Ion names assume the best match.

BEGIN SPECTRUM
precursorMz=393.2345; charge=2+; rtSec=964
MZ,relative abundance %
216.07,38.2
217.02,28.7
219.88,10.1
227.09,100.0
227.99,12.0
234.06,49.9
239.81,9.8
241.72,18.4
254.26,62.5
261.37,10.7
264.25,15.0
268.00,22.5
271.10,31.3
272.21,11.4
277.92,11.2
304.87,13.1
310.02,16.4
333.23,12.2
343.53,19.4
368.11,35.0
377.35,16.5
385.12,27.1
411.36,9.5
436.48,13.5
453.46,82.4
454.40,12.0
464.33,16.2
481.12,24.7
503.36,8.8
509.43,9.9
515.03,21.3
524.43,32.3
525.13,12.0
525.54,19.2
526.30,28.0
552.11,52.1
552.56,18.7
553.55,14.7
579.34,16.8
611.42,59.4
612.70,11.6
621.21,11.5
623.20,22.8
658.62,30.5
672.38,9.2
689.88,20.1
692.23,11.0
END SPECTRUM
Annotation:
- 234.06: y2 +SK
- 271.10: b2 +RN
- 368.11: b3 +P
- 481.12: b4 +I
- 552.11: b5 +A
- 621.21: b6-H2O
ID: RNPIASK
ID confidence: 0.80
Also possible: something else 0.20
Observed mass: 784.454 Da

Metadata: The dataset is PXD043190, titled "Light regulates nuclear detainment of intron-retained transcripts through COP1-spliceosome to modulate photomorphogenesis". Species: Arabidopsis thaliana. Sample details: genotype: DCS5 overexpression (YFP tag); treatment: immunoprecipitation bait DCS5 (YFP tag). The proteins underwent trypsin digestion. Peptides were fragmented with HCD and the spectra were recorded on Orbitrap Fusion. Fragments were measured at unit resolution, so match them within 0.5 m/z.